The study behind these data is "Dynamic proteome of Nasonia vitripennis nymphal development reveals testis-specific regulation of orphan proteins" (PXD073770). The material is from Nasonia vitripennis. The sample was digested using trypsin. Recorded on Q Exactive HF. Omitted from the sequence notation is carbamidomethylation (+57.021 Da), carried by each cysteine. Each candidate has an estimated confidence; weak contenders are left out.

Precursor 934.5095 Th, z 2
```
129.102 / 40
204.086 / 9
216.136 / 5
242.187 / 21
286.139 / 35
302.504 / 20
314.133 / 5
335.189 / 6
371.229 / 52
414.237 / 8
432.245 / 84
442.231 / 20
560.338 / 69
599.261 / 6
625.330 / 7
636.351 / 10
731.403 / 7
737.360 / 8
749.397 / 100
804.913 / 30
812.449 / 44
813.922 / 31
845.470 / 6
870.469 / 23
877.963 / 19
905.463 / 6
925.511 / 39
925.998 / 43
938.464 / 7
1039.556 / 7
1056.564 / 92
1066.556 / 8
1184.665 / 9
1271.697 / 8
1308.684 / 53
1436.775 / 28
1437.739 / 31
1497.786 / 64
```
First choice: IKEPESKPNGIDKPTSK [almost certain, 99%]
Chemical formula: C81H138N22O28 | Mass error: -0.3 ppm | Explained intensity: 88% | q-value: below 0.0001
What each peak is: y14^2 = 749.397, y10 = 1056.564, y4 = 432.245, y5 = 560.338, y14 = 1497.786, b12 = 1308.684, b3 = 371.229, b7 = 812.449, p-NH3^2 = 925.998, y1-H2O = 129.102, p-H2O^2 = 925.511, GID internal = 286.139, y15^2 = 813.922, y15-H2O^2 = 804.913, b13 = 1436.775, b2 = 242.187, PESK internal = 442.231, y16^2 = 877.963, y12^2 = 636.351, y11 = 1184.665, y12 = 1271.697, y4-H2O = 414.237, PNGIDK internal = 625.330, y8 = 845.470, y3 = 335.189, PES internal = 314.133, y2-H2O = 216.136